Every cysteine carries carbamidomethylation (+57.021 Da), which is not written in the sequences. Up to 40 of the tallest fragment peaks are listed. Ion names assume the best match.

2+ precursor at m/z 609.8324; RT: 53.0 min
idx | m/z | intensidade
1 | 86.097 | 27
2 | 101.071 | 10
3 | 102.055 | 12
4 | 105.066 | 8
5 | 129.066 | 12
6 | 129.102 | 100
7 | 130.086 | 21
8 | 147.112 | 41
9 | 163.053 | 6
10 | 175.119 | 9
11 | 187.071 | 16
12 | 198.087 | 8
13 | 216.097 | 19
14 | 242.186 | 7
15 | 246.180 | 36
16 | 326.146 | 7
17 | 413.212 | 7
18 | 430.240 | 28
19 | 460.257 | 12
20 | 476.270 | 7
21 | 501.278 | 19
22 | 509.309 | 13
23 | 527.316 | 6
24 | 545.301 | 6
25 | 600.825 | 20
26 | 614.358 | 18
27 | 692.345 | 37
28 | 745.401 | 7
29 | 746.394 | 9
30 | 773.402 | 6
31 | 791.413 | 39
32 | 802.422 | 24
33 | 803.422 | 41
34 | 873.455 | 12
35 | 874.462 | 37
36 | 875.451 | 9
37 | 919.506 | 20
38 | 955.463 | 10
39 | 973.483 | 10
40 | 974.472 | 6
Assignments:
147.112,y1 +K
246.180,y2 +V
476.270,y4 +TE
692.345,y6 +SE
791.413,y7 +V
919.506,y8 +K
460.257,y8^2+
187.071,b2 +EG
527.316,b5 +IKV
973.483,b9
129.102,y1-H2O
130.086,y1-NH3
773.402,y7-H2O
509.309,b5-H2O
955.463,b9-H2O
102.055,a1
600.825,parent-H2O^2+
242.186,internal-IK
86.097,immonium L/I
Best match: EGIKVSETEVK
Confidence in the match: 0.99
Next best: none in contention
Chemical formula: C52H91N13O20; Calculated monoisotopic mass: 1217.6503 Da; Precursor mass error: -0.1 ppm; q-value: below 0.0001; Observed mass: 1217.650 Da; Order not fixed by the main ion series: E1-G2, S6-E7, T8-E9

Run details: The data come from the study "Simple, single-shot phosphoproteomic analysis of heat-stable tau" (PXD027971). The study covers Macaca mulatta and Rattus norvegicus. The study develops an antibody-free, single-shot LC-MS/MS method to profile phosphorylation across the whole heat-stable tau protein, first in young versus aged rat frontal cortex and then in rhesus macaque prefrontal cortex. Macaques of different ages, young (<18 years) and aged (>18 years), including an aged animal with known low tau phosphorylation, were analysed. Each sample was run as total lysate and after TiO2 phosphopeptide enrichment, using either DTT or TCEP reduction. Heat-stable (boiled, high salt, beta-mercaptoethanol) brain lysate; DTT or TCEP reduction, iodoacetamide alkylation, trypsin digestion, C18 desalting; total or TiO2-enriched phosphopeptides; nanoAcquity C18 140 min gradient, Q Exactive Plus, top-20 DDA HCD. Recorded for this sample: material: dorsolateral prefrontal cortex; time: 25.3 years of age; age group: aged; extract: heat-stable fraction, total lysate (unenriched). Protease: trypsin.